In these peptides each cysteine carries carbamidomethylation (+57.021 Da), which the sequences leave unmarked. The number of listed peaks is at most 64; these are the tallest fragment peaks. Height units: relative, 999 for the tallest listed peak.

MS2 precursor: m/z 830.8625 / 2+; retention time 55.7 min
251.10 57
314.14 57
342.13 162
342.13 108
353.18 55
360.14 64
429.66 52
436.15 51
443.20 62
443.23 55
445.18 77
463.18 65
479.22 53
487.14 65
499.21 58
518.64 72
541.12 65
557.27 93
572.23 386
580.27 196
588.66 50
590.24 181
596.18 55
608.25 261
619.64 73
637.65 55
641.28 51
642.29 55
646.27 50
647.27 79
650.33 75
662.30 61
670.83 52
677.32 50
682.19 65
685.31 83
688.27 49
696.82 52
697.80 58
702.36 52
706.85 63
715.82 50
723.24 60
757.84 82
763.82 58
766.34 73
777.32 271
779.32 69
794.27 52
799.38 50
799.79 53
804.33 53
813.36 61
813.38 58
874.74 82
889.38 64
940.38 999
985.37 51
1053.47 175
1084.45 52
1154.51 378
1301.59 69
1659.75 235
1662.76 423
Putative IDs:
- ETEFTIYDDDDVAK: 99%
Precursor mass error: -2.8 ppm
Backbone bonds with an ion: 8 of 13
Protein match: Proteasome subunit alpha type (psma1, A0A6P6MFR9)
Precursor neutral mass: 1659.710 Da
Residues the ladder does not order: D9-K14
Annotated peaks:
ion	m/z
y(6)	662.30
y(7)	777.32
y(8)	940.38
y(9)	1053.47
y(10)	1154.51
y(11)	1301.59
y(12)²⁺	715.82
y(13)²⁺	766.34
b(3)	360.14
b(5)	608.25
y(11)-H2O²⁺	642.29
b(3)-H2O	342.13
b(5)-H2O	590.24
TEFT internal	479.22

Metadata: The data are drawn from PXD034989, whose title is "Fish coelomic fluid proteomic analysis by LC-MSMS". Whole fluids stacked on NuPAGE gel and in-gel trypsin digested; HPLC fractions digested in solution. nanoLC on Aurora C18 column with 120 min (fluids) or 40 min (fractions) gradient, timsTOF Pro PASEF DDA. Digestion of the proteins employed trypsin. Instrument of acquisition: timsTOF Pro.